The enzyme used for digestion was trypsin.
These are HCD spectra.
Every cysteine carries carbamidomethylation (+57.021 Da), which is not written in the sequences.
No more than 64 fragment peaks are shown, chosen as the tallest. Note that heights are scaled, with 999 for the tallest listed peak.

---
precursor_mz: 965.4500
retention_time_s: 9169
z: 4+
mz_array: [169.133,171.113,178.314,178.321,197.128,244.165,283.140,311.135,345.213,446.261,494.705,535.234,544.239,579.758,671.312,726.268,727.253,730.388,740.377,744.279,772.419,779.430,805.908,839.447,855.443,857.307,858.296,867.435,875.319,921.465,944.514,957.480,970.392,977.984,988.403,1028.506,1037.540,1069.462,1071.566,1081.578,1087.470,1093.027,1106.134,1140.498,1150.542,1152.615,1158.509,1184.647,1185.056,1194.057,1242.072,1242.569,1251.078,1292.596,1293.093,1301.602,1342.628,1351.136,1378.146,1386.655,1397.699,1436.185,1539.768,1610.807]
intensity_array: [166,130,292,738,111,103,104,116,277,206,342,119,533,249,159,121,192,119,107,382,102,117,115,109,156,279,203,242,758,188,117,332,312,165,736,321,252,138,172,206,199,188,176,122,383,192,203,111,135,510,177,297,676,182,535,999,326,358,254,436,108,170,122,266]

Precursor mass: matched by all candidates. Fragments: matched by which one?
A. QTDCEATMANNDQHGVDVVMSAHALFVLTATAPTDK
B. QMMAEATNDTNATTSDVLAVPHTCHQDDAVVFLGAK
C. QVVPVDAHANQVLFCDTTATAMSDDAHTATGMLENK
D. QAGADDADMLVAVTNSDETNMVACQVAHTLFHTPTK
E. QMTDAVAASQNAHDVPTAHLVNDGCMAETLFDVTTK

Candidate D. b and y ions that find a matching peak: 0 for A, 0 for B, 0 for C, 25 for D and 1 for E.

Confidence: 99%
Assignments: {"345.21": "y3 +PTK", "446.26": "y4 +T", "730.39": "y6 +FH", "944.51": "y8 +TL", "1081.58": "y9 +H", "1152.62": "y10 +A", "1539.77": "y13 +CQV", "1610.81": "y14 +A", "805.91": "y14^2", "855.44": "y15^2 +V", "977.98": "y17^2 +NM", "1028.51": "y18^2 +T", "1093.03": "y19^2 +E", "1150.54": "y20^2 +D", "1194.06": "y21^2 +S", "1251.08": "y22^2 +N", "1301.60": "y23^2 +T", "1351.14": "y24^2 +V", "1386.66": "y25^2 +A", "1436.19": "y26^2 +V", "744.28": "b8", "875.32": "b9 +M", "988.40": "b10 +L", "1087.47": "b11 +V", "1158.51": "b12 +A", "1185.06": "y21-H2O^2", "1242.07": "y22-H2O^2", "1242.57": "y22-NH3^2", "1292.60": "y23-H2O^2", "1293.09": "y23-NH3^2", "1342.63": "y24-NH3^2", "1378.15": "y25-NH3^2", "311.14": "b4-NH3", "726.27": "b8-H2O", "727.25": "b8-NH3", "857.31": "b9-H2O", "858.30": "b9-NH3", "970.39": "b10-H2O", "1069.46": "b11-H2O", "1140.50": "b12-H2O", "171.11": "int VA"}